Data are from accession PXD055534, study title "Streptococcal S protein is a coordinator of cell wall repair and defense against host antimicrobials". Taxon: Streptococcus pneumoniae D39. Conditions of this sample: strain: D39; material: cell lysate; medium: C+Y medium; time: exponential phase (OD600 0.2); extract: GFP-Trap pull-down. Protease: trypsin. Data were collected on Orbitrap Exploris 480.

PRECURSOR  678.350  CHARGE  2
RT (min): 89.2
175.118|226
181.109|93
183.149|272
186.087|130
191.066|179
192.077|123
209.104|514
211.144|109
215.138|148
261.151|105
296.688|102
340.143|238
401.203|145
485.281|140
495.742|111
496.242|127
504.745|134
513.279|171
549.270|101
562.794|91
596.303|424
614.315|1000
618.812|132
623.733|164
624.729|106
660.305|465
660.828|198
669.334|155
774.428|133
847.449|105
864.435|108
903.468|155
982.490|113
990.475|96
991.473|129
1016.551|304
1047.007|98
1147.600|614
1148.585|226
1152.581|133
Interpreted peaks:
| m/z | ion |
|---|---|
| 175.118 | y1 |
| 181.109 | a2 |
| 209.104 | b2 |
| 340.143 | b3 |
| 669.334 | prec-18^2 |
| 774.428 | y6 |
| 903.468 | y7 |
| 1016.551 | y8 |
| 1147.600 | y9 |
Best hit: AHMLEMQNILR
Assignment confidence: tentative
Runners-up: AHMLEMQNLLR (tentative)
The I/L forms fit the peaks equally well.